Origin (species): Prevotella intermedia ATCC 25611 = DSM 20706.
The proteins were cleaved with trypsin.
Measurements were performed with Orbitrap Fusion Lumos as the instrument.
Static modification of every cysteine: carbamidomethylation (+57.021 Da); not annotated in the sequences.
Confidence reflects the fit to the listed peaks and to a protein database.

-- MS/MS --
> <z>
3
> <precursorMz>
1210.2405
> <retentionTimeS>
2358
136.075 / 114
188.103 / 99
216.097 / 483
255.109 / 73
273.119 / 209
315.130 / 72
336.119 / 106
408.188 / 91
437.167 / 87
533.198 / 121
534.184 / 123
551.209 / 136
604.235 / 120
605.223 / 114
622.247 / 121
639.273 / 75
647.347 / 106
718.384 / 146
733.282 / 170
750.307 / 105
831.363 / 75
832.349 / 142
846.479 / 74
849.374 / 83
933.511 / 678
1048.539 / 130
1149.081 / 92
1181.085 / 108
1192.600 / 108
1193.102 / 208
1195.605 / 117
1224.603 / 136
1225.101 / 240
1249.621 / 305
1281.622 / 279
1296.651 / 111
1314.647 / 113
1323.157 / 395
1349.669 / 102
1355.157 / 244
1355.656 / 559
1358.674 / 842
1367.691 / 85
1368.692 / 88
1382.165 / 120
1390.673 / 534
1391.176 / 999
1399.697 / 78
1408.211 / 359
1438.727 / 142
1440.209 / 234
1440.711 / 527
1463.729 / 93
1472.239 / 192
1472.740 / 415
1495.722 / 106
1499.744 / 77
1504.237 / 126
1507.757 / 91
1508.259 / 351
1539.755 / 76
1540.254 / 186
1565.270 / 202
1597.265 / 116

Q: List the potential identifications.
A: NTGYDAQVAFNSGNSM(+15.99)YRVVAATFDSKASAVQSR (0.99)

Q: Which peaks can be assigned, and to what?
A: immonium Y (136.075); a(2) (188.103); b(2) (216.097); b(3)-H2O (255.109); b(3) (273.119); internal DAQ (315.130); internal GYD (336.119); internal TGYD (437.167); b(5)-H2O (533.198); b(5)-NH3 (534.184); b(5) (551.209); b(6)-H2O (604.235); b(6)-NH3 (605.223); b(6) (622.247); y(6) (647.347); y(7) (718.384); b(7)-NH3 (733.282); b(7) (750.307); b(8)-H2O (831.363); b(8)-NH3 (832.349); y(8) (846.479); b(8) (849.374); y(9) (933.511); y(10) (1048.539); y(22)-CH4SO^2 (1149.081); y(22)^2 (1181.085); y(23)-CH4SO^2 (1192.600); y(23)-CH4SO^2 13C (1193.102); y(11) (1195.605); y(23)^2 (1224.603); y(23)^2 13C (1225.101); y(24)-CH4SO^2 (1249.621); y(24)^2 (1281.622); y(12) (1296.651); y(25)-CH4SO^2 (1323.157); y(13)-H2O (1349.669); y(25)^2 (1355.157); y(25)^2 13C (1355.656); y(26)-CH4SO^2 (1358.674); y(13) (1367.691); y(13) 13C (1368.692); y(26)-NH3^2 (1382.165); y(26)^2 (1390.673); y(26)^2 13C (1391.176); y(27)-CH4SO^2 (1408.211); y(14) (1438.727); y(27)^2 (1440.209); y(27)^2 13C (1440.711); y(28)-CH4SO^2 (1472.239); y(28)-CH4SO^2 13C (1472.740); y(28)-NH3^2 (1495.722); y(28)^2 (1504.237); y(29)-CH4SO^2 (1507.757); y(29)^2 (1539.755); y(29)^2 13C (1540.254); y(30)-CH4SO^2 (1565.270); y(30)^2 (1597.265)

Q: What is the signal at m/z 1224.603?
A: The identity of the m/z 1224.603 peak is y(23)^2: the last 23 residues (SGNSMYRVVAATFDSKASAVQSR), charge 2+.

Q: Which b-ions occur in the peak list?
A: b2, b3, b5, b6, b7 and b8.